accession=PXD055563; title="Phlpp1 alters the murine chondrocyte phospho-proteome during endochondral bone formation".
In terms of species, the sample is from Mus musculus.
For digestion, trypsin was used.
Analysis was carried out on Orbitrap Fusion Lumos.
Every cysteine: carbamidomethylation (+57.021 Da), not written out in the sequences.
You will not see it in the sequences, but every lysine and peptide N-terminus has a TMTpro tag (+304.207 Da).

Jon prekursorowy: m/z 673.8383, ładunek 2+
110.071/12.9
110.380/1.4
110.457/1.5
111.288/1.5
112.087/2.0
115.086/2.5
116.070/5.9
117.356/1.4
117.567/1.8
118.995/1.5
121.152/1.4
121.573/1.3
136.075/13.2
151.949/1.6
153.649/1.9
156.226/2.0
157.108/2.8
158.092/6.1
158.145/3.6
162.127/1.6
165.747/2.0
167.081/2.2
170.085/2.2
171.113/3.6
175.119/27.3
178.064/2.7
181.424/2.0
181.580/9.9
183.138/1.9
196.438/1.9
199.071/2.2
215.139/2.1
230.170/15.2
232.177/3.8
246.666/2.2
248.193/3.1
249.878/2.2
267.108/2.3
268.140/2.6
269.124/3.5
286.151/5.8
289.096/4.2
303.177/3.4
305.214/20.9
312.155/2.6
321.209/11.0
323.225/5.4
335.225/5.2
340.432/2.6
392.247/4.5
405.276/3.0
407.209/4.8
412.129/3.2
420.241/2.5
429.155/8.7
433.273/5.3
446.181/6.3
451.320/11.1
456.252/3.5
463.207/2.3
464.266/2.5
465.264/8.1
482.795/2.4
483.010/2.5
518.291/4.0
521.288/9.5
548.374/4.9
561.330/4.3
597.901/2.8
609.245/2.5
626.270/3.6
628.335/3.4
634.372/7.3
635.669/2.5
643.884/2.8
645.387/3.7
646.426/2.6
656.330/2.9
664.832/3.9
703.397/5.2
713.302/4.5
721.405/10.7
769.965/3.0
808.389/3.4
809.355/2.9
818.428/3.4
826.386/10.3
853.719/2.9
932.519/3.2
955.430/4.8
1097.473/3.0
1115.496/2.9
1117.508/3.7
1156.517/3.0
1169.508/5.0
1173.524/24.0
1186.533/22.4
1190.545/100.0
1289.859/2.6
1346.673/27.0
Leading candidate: SEISYCQR
ID confidence: very strong
Molecular formula: C50[13C]7H92N14[15N]2O19S
Precursor mass error: -0.0 ppm
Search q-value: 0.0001
Protein's organism: Mus musculus
Order not fixed by the main ion series: none
Ion assignments: {"112.087": "immonium R-NH3", "136.075": "immonium Y", "157.108": "y1-H2O", "158.092": "y1-NH3", "175.119": "y1", "286.151": "y2-NH3", "303.177": "y2", "305.214": "cleaved tag", "392.247": "b1", "446.181": "y3-NH3", "463.207": "y3", "521.288": "b2", "609.245": "y4-NH3", "626.270": "y4", "634.372": "b3", "664.832": "precursor-H2O 2+", "703.397": "b4-H2O", "713.302": "y5", "721.405": "b4", "809.355": "y6-NH3", "826.386": "y6", "955.430": "y7", "1346.673": "precursor"}